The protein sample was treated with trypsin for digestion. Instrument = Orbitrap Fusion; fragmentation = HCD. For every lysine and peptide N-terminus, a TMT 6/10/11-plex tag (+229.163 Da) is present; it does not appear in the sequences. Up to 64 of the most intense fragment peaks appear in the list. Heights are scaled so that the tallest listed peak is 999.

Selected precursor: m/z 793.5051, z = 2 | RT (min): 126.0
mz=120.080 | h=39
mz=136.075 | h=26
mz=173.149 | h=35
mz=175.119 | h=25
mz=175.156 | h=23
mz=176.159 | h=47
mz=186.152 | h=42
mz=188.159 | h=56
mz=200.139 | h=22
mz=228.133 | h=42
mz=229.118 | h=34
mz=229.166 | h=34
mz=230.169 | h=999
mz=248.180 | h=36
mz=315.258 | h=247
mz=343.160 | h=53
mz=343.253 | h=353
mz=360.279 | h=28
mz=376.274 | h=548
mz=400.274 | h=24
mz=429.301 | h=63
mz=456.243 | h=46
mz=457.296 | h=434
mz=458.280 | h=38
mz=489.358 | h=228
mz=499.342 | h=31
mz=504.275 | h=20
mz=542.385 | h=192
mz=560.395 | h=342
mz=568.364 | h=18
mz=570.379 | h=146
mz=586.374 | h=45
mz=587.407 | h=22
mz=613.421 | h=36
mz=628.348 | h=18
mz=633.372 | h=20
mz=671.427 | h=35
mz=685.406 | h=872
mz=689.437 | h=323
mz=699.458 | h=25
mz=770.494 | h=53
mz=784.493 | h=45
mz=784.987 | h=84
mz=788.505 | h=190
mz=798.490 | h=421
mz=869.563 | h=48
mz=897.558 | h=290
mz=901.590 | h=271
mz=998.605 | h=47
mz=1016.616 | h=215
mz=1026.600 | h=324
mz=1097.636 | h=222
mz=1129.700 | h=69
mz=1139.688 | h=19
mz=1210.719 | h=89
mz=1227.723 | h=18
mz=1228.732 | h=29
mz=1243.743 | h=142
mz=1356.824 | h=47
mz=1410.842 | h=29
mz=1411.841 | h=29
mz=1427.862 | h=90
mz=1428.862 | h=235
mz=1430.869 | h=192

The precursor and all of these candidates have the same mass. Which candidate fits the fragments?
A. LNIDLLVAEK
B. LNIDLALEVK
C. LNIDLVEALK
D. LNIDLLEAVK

Candidate C. b and y ions matched to peaks: 12 for A, 12 for B, 18 for C and 12 for D.

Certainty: fairly confident, 90%
Marked peaks: y1 (376.274), y2 (489.358), y3 (560.395), y4 (689.437), y5 (788.505), y6 (901.590), y7 (1016.616), y8 (1129.700), y9 (1243.743), b1 (343.253), b2 (457.296), b3 (570.379), b4 (685.406), b5 (798.490), b6 (897.558), b7 (1026.600), b8 (1097.636), b9 (1210.719), y4-18 (671.427), y5-18 (770.494), y7-18 (998.605), a1 (315.258), a2 (429.301), a3 (542.385), a6 (869.563), parent-18^2 (784.493), parent-17^2 (784.987), internal NI-28 (200.139), internal NI (228.133), internal ID (229.118), internal NID (343.160), internal NIDL (456.243), intact tag (230.169)